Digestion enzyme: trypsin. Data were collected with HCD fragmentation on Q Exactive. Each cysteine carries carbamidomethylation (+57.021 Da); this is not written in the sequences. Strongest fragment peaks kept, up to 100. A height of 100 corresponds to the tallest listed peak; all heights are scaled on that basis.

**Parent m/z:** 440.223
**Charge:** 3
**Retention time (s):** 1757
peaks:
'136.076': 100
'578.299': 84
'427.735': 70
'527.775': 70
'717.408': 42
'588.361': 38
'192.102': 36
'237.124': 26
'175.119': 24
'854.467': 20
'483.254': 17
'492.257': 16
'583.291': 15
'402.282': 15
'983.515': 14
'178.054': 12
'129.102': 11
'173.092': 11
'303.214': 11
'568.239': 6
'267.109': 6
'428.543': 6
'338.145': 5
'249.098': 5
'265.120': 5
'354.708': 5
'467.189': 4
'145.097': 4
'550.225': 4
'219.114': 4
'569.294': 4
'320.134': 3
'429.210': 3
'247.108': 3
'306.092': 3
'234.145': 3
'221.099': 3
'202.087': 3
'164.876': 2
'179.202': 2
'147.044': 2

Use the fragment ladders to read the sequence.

The uncharged mass of the precursor at m/z 440.223 (3+) is 1317.647 Da.

Reading from the C-terminal end, the y series starts at water plus a proton (19.018):
y1 175.119: +156.101 = R
y2 303.214: +128.095 = K
y3 402.282: +99.068 = V
y4 588.361: +186.079 = W
y5 717.408: +129.047 = E
y6 854.467: +137.059 = H
y7 983.515: +129.048 = E
From the final y ion to the whole peptide (MH+): 335.14 = an open gap

Together the steps give {335.14}EHEWVKR, with each open stretch written as its mass.

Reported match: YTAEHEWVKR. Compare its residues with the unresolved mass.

335.14 = YTA (calculated 335.148)
Total: 1317.647 Da calculated, 1317.647 Da from the precursor.

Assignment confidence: 99%
Peaks accounted for: 136.076: imm Y; 145.097: internal-TA-CO; 173.092: internal-TA; 175.119: y1; 237.124: a2; 247.108: b2-H2O; 249.098: internal-EH-H2O; 265.120: b2; 267.109: internal-EH; 303.214: y2; 320.134: internal-AEH-H2O; 338.145: internal-AEH; 402.282: y3; 427.735: y6++; 467.189: internal-AEHE; 483.254: y7-H2O++; 492.257: y7++; 527.775: y8++; 569.294: y9-H2O++; 578.299: y9++; 588.361: y4; 717.408: y5; 854.467: y6; 983.515: y7